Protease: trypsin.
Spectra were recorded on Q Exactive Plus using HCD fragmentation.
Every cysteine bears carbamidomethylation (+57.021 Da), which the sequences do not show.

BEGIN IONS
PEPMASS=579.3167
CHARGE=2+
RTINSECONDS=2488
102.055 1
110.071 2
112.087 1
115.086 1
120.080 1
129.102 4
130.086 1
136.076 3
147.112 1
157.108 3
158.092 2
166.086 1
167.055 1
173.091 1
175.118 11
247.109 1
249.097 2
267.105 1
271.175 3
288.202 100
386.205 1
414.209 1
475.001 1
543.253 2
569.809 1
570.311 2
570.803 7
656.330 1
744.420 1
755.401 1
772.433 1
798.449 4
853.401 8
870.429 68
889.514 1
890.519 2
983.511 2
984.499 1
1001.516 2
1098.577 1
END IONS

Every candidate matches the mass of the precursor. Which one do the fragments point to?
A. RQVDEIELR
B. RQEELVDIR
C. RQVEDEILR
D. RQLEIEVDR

Result: B, RQEELVDIR.

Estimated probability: 0.99
Fragment matches: 175.118: y1, 288.202: y2, 744.420: y6, 1001.516: y8, 414.209: b3, 543.253: b4, 656.330: b5, 755.401: b6, 870.429: b7, 983.511: b8, 157.108: y1-18, 158.092: y1-17, 271.175: y2-17, 386.205: y3-17, 984.499: y8-17, 853.401: b7-17, 570.311: precursor-18(2+), 570.803: precursor-17(2+), 102.055: immonium E, 112.087: immonium R-17